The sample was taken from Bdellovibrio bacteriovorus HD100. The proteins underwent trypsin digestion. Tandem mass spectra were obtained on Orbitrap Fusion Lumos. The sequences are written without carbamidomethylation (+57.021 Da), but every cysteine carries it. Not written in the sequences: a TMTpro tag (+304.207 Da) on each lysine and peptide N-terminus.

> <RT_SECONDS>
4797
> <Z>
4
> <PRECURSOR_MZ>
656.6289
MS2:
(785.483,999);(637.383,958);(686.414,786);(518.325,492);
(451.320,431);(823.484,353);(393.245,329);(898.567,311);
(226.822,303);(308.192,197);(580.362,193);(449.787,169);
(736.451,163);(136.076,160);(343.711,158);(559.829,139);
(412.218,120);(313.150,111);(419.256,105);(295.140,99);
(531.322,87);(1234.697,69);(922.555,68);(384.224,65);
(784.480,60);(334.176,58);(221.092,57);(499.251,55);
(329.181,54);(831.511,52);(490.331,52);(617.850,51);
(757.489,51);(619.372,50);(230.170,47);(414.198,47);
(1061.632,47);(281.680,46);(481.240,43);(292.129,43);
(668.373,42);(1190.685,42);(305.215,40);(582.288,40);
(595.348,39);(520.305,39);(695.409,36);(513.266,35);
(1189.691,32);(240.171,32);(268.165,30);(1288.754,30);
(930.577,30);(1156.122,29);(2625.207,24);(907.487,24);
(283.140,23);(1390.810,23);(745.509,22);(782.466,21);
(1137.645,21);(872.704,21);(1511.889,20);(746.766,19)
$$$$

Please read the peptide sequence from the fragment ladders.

Precursor m/z 656.6289 at 4+ works out to 2622.486 Da neutral mass.

The y series is read from the C-terminus and starts from water plus a proton (19.018):
y1 451.320: +432.302 = K(+304.21)
y2 580.362: +129.042 = E
y3 637.383: +57.021 = G
y4 736.451: +99.068 = V
y5 823.484: +87.033 = S
y6 922.555: +99.071 = V
y8 1137.645: +215.090 = a gap that may be N + T, or Q + S (this step gives no order)
y9 1234.697: +97.052 = P
Last y ion to MH+: 1388.80 = an unassigned stretch

b ladder, read from the N-terminal end, beginning with a proton (1.007):
b1 419.256: +418.249 = N with the terminal +304.21
b2 518.325: +99.069 = V
b4 686.414: +168.089 = a gap that may be A + P (this step gives no order)
b5 785.483: +99.069 = V
b6 898.567: +113.084 = L/I
b7 1061.632: +163.065 = Y
b(n) 1189.691: +128.059 = a gap that may be Q, or A + G (this step gives no order)
b(n) 1288.754: +99.063 = V

Between the cleavages of b 1288.754 and y 1234.697, by the precursor mass: 101.05 = T

Combined: NV(168.089 Da)VLY(128.059 Da)VTP(215.090 Da)VSVGEK. These steps give only the mass of each gap. L is written for L/I.

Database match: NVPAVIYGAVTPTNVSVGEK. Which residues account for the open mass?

Gap 168.089 -> PA (168.090)
Gap 128.059 -> GA (128.059)
Gap 215.090 -> TN (215.091)
Calculated mass 2622.488 Da; observed 2622.486 Da.

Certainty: 99%
Ion assignments: b5 = 785.48, y3 = 637.38, b4 = 686.41, b2 = 518.33, y1 = 451.32, y5 = 823.48, b6 = 898.57, y2 = 580.36, y4 = 736.45, imm(Y) = 136.08, PTNV internal = 412.22, PTN internal = 313.15, b1 = 419.26, PTN-18 internal = 295.14, y9 = 1234.70, y6 = 922.56, IYG internal = 334.18, YG internal = 221.09, PTNVS internal = 499.25, GAVT internal = 329.18, a2 = 490.33, y9(2+) = 617.85, a5 = 757.49, y3-18 = 619.37, TPTN internal = 414.20, b7 = 1061.63, y2-18(2+) = 281.68, YGA internal = 292.13, y10(2+) = 668.37, b9 isotope = 1190.69, whole tag = 305.22, b9 = 1189.69, VPA internal = 268.17, b10 = 1288.75, y8 = 1137.65